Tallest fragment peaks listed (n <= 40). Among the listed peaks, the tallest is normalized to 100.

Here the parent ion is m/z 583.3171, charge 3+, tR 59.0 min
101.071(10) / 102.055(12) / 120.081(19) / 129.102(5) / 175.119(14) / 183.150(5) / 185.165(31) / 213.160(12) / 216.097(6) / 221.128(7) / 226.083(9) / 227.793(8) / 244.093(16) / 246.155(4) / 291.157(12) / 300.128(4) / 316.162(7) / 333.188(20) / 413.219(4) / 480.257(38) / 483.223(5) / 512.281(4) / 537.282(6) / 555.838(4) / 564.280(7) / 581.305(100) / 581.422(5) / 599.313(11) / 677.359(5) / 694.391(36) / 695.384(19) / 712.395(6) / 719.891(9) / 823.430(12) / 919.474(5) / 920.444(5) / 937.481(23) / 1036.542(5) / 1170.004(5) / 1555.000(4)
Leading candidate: VIGNQSLVNELTFSAR
Probability: 0.99
Modifications: none | Formula: C76H126N22O25 | Calculated mass: 1746.9264 Da | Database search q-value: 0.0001 | Taxon: Mus musculus | Neutral mass: 1746.929 Da | Residues whose order the peaks leave open: V1-I2, G3-Q5
Peaks accounted for:
101.071  Imm-Q
102.055  Imm-E
120.081  Imm-F
175.119  y1
185.165  a2
213.160  b2
216.097  internal QS
226.083  internal NE-H2O
244.093  internal NE
246.155  y2
291.157  y5++
300.128  internal GNQ
316.162  y3-NH3
333.188  y3
480.257  y4
512.281  b5
564.280  y5-NH3
581.305  y5
599.313  b6
677.359  y6-NH3
694.391  y6
695.384  b7-NH3
712.395  b7
823.430  y7
919.474  y8-H2O
920.444  y8-NH3
937.481  y8
1036.542  y9

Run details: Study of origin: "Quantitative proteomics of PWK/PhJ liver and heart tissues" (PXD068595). Sampled organism(s): Mus musculus. Study of the PWK/PhJ mouse as a model of diet-induced steatohepatitis with cardiac dysfunction. Male and female mice housed at thermoneutral or room temperature were fed chow or Western diet, and liver and heart tissues were profiled by label-free proteomics. Digestion of the proteins employed trypsin. Mass spectrometer: Orbitrap Exploris 480. Fragmentation method: HCD.